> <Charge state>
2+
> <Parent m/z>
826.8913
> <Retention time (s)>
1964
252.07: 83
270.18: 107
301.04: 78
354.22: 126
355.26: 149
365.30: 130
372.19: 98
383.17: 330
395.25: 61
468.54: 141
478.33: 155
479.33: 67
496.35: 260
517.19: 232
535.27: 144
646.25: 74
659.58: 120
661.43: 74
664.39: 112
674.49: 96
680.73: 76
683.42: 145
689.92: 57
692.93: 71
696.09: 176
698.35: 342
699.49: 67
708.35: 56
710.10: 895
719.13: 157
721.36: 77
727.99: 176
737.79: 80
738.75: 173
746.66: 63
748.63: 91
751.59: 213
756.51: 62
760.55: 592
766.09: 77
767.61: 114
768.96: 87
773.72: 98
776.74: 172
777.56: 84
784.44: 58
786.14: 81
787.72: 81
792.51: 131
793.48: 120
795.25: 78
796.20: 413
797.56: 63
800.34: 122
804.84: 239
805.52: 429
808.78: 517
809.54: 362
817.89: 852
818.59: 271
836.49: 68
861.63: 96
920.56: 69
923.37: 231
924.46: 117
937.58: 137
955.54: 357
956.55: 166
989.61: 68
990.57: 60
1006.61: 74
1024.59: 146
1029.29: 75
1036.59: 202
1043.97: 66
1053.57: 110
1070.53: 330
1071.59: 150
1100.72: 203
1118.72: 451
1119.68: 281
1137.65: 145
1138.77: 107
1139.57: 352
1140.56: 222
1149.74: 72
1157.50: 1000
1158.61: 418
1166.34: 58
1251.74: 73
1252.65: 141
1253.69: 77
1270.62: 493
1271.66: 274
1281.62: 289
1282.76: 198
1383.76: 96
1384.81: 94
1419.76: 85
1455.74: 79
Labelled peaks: 252.07 b3-H2O; 270.18 b3; 354.22 y3-H2O; 355.26 a4; 365.30 b4-H2O; 372.19 y3; 383.17 b4; 478.33 b5-H2O or y7++; 496.35 b5; 517.19 y4-H2O; 535.27 y4; 646.25 y5-H2O; 664.39 y5; 698.35 b7; 699.49 b7 iso1; 710.10 b12++; 727.99 y12++; 760.55 b13++; 776.74 y13++; 792.51 y6; 817.89 prec-H2O++; 861.63 b8; 955.54 y7; 956.55 y7 iso1; 989.61 b9; 1070.53 y8; 1071.59 y8 iso1; 1100.72 b10-H2O; 1118.72 b10; 1119.68 b10 iso1; 1157.50 y9; 1158.61 y9 iso1; 1252.65 y10-H2O; 1270.62 y10; 1271.66 y10 iso1; 1281.62 b11; 1282.76 b11 iso1; 1383.76 y11; 1384.81 y11 iso1
Rank 1: TPALISDYKEYHTD
Certainty: 99%
Monoisotopic mass: 1651.7730 Da | Matched intensity: 56% | Cleavages seen: 13 of 13 | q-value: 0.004 | Protein: DNA topoisomerase 2-beta (TOP2B, Q02880) | Residues: 971-984 | Precursor neutral mass: 1651.768 Da | Order not fixed by the main ion series: none

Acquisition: The biological source of the sample is Homo sapiens. Sample conditions: strain: HEK293 (protein source); material: recombinant deubiquitinated TOP2B protein, gel band; treatment: none (ERK storage buffer); method: nano C18 LC-MS/MS, LTQ-Orbitrap Velos Pro, CID top-10. The digesting enzyme was trypsin. MS2 fragmentation method: CID. Expect fragment mass errors of up to 0.5 m/z.